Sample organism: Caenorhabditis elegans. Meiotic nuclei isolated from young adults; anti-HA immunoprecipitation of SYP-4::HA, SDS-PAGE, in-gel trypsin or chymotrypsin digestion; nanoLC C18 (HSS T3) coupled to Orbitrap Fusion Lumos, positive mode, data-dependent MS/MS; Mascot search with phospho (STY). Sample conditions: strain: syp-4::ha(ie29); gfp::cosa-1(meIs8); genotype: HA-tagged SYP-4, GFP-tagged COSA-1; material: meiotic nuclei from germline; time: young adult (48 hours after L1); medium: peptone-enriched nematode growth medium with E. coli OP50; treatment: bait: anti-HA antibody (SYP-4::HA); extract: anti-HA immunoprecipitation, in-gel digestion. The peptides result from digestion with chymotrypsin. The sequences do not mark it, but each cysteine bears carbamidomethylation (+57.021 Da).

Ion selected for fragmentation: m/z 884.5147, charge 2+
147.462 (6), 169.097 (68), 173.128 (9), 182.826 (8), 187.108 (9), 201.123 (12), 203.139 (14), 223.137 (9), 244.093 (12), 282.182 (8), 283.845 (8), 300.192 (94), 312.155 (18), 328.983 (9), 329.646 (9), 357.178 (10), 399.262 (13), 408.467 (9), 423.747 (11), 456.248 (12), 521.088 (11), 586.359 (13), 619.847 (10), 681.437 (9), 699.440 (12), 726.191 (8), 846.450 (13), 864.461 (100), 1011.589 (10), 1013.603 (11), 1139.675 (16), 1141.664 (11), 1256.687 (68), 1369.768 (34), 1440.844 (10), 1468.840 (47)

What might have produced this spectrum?
LSEKKISQVQDIVPAL
Posterior probability: 99%

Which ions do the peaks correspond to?
int(PA) (169.097) | a2 (173.128) | b2 (201.123) | y2 (203.139) | int(QD) (244.093) | y3-H2O (282.182) | y3 (300.192) | b3-H2O (312.155) | int(QDI) (357.178) | y4 (399.262) | int(VQDI) (456.248) | b5 (586.359) | b11-H2O++ (619.847) | b6-H2O (681.437) | b6 (699.440) | b9 (1013.603) | b10 (1141.664) | b11 (1256.687) | b12 (1369.768) | a13 (1440.844) | b13 (1468.840)

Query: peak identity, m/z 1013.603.
Identity of m/z 1013.603: b9 - the first 9 residues (LSEKKISQV), charge 1+.

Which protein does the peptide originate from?
Chaperonin homolog Hsp-60, mitochondrial (hsp-60, P50140), residues 237 to 252 (not unique: other genes encoding it, 1).

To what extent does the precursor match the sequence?
Error in ppm: +0.4 (calculated m/z 884.5144).